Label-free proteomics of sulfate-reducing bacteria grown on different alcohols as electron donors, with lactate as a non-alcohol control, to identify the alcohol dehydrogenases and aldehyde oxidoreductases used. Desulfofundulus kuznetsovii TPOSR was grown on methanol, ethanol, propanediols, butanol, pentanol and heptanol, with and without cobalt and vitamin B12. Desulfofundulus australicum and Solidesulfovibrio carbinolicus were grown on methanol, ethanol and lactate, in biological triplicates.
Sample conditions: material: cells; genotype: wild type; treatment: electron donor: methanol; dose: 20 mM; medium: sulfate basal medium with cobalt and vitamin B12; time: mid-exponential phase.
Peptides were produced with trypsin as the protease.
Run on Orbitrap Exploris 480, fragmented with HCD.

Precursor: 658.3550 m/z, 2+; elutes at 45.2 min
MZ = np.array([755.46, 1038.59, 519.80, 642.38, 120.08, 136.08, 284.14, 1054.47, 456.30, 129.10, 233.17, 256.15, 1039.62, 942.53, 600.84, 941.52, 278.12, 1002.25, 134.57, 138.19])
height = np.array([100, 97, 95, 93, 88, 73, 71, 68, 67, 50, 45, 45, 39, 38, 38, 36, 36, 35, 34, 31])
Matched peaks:
| m/z | ion |
|---|---|
| 136.08 | Imm-Y |
| 256.15 | PW-CO internal |
| 278.12 | b2 |
| 284.14 | PW internal |
| 456.30 | y4 |
| 519.80 | y8++ |
| 642.38 | y5 |
| 755.46 | y6 |
| 1038.59 | y8 |
Leading candidate: YNPWIWPLAR
Conf.: 99%
Close rivals: n/a
PTMs: none; Chemical formula: C66H90N16O13; Monoisotopic mass: 1314.6873 Da; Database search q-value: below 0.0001; Residues whose order the peaks leave open: Y1-N2, P3-W4, P7-R10